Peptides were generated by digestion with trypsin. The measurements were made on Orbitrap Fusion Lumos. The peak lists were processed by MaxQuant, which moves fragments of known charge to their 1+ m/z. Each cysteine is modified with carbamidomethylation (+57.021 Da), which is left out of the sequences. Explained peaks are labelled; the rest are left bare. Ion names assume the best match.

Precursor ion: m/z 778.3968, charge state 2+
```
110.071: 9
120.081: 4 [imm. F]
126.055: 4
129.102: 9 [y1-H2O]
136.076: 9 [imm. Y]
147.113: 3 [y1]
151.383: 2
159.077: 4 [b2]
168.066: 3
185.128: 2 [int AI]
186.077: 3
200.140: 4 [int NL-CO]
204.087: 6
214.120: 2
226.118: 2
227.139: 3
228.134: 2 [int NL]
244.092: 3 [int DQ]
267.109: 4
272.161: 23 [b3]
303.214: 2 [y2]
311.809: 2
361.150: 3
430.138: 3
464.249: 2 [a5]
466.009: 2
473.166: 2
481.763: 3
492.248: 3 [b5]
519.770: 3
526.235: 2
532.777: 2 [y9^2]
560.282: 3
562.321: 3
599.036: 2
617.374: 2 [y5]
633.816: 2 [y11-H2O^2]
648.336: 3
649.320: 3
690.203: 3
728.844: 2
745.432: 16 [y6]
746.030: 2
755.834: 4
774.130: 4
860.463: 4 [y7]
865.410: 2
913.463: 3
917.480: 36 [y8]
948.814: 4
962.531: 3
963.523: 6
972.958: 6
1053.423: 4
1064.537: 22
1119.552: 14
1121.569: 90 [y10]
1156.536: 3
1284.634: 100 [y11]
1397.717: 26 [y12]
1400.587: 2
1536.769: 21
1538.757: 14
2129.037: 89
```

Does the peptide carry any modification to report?
Modifications to report: none.

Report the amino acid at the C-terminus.
The residue is lysine (K).

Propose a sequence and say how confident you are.
  SAIYGFGDQSNLRK (firm, 99%)

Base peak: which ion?
The annotation at m/z 1284.634 is y11, which stands for the last 11 residues (YGFGDQSNLRK), charge 1+.

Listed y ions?
y1, y2, y5, y6, y7, y8, y9, y10, y11 and y12.